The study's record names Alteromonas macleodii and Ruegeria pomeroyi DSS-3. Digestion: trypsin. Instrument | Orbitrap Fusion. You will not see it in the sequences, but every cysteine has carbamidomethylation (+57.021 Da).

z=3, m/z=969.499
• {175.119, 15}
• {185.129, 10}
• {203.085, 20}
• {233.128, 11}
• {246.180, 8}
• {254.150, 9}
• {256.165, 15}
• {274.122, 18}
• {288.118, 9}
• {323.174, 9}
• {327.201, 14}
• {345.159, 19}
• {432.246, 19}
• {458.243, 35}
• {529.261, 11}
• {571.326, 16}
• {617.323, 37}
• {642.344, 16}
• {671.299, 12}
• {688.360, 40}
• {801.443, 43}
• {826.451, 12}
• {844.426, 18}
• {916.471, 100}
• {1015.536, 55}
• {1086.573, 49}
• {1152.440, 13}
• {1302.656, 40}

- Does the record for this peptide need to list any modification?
  Modifications to report: none.

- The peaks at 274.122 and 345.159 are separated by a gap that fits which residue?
  The peaks are 71.037 apart, matching alanine (A) with residue mass 71.037.

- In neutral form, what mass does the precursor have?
  Applying (m/z − 1.00728) × 3 yields 2905.475 Da.

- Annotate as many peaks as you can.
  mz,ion
916.47,y9
1015.54,y10
1086.57,y11
801.44,y8
688.36,y7
1302.66,y13
617.32,y6
458.24,b5
203.09,b2
432.25,y4
345.16,b4
274.12,b3
844.43,b9
571.33,b6
256.17,int. AAL
185.13,int. AL
288.12,int. SEA
246.18,y2

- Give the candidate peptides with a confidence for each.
  AMAALLSGEIAALSTGFSEAVDLANAGEVK (0.99)